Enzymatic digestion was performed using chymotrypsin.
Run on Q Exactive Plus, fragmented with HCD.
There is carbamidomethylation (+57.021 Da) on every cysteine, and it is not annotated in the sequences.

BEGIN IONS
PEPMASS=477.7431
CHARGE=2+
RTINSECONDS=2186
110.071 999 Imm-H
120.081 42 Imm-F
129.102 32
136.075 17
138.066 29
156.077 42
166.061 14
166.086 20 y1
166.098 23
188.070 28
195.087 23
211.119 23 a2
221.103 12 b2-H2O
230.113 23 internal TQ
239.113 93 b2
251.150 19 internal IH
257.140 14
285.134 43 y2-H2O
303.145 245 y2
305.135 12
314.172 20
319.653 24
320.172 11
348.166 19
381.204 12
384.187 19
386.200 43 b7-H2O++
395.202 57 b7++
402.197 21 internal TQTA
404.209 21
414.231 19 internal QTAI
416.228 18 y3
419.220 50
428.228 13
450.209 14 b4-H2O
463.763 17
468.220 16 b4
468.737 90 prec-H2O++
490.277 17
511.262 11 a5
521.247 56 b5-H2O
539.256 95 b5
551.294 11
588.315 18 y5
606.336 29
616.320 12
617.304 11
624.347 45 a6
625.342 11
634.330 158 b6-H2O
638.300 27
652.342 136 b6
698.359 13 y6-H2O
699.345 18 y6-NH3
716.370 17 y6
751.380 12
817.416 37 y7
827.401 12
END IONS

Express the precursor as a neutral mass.
The m/z less the proton mass (1.00728), all multiplied by 2, is 953.472 Da.

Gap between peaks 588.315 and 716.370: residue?
With a residue mass of 128.059, glutamine (Q) matches the gap of 128.055.

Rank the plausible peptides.
HTQTAIHF [confident]

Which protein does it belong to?
RNA 3'-terminal phosphate cyclase (RTCA, O00442), residues 320 to 327.

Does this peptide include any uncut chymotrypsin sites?
No, none.

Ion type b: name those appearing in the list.
b2, b4, b5, b6 and b7.